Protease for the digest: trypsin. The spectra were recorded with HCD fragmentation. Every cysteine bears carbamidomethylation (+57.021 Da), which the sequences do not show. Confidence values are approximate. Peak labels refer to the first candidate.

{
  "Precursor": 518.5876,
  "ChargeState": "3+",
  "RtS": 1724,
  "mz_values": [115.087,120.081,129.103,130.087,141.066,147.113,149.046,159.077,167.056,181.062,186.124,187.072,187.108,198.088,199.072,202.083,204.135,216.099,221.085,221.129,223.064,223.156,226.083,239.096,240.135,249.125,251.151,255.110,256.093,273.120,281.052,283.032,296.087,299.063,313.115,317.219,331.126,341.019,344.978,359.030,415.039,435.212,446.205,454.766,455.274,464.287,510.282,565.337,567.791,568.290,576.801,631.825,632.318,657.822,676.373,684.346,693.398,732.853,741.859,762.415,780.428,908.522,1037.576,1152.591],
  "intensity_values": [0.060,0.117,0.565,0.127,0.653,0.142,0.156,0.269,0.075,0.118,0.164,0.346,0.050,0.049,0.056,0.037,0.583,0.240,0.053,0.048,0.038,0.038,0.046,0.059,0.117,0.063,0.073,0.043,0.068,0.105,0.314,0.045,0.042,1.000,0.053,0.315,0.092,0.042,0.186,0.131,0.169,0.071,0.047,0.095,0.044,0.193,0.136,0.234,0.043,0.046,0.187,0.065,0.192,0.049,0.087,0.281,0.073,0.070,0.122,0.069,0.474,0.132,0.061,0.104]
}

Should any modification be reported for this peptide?
Nope.

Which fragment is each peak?
| m/z | ion |
|---|---|
| 147.11 | y1+ |
| 204.14 | y2+ |
| 317.22 | y3+ |
| 464.29 | y4+ |
| 565.34 | y5+ |
| 693.40 | y6+ |
| 780.43 | y7+ |
| 908.52 | y8+ |
| 454.77 | y8++ |
| 1037.58 | y9+ |
| 1152.59 | y10+ |
| 576.80 | y10++ |
| 684.35 | y12++ |
| 741.86 | y13++ |
| 187.07 | b2+ |
| 129.10 | y1-H2O+ |
| 130.09 | y1-NH3+ |
| 186.12 | y2-H2O+ |
| 187.11 | y2-NH3+ |
| 676.37 | y6-NH3+ |
| 762.42 | y7-H2O+ |
| 510.28 | y9-H2O++ |
| 567.79 | y10-H2O++ |
| 568.29 | y10-NH3++ |
| 631.83 | y11-H2O++ |
| 632.32 | y11-NH3++ |
| 732.85 | y13-H2O++ |
| 256.09 | b3-H2O+ |
| 159.08 | a2+ |
| 198.09 | internal-SQ-H2O |
| 216.10 | internal-SQ |
| 221.13 | internal-TF-CO |
| 249.13 | internal-TF |
| 313.12 | internal-DSQ-H2O |
| 331.13 | internal-DSQ |
| 120.08 | immonium F |

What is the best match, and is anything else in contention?
ADSQDEKSQTFLGK 0.99

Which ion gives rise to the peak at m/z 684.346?
m/z 684.346 = y12++; the last 12 residues (SQDEKSQTFLGK), charge 2+.

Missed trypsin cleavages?
Cleavage was missed after K7, for a total of 1.

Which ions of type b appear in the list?
b2.